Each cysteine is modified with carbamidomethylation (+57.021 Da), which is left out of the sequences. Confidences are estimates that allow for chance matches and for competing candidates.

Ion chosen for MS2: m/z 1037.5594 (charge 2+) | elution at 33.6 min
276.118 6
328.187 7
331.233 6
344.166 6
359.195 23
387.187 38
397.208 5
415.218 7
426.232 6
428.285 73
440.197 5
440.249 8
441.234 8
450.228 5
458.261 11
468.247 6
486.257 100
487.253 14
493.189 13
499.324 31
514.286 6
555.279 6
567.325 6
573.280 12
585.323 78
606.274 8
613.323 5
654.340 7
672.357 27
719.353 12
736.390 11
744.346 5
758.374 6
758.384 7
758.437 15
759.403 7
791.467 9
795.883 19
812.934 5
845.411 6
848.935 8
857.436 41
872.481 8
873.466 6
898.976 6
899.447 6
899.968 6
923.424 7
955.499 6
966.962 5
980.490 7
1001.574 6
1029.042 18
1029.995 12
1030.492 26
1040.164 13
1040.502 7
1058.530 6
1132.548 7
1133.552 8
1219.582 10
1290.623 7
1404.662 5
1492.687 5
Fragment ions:
b4	493.189
b5	606.274
b6	719.353
y7	758.437
y14++	791.467
b15-NH3++	848.935
b15++	857.436
y8	872.481
b16-NH3++	899.447
b17-H2O++	955.499
p-NH3++	1029.042
Assignment: AYEEILQNIKNPTAQTLK [90%]
Modified residues: none
Formula: C92H152N24O30
Precursor mass error: -3.1 ppm
Bond coverage: 6 of 17
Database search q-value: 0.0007
Neutral mass: 2073.104 Da

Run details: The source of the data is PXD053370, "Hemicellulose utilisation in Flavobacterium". Origin (species): Flavobacterium sp. F52. Whole-cell proteomics of Flavobacterium strains grown on xyloglucan versus glucose as sole carbon source to identify the machinery for xyloglucan utilisation. Triplicate cultures were compared by label-free quantification, revealing an induced polysaccharide utilisation locus (XyGUL). Peptides were produced with trypsin as the protease. The instrument used was Orbitrap Fusion.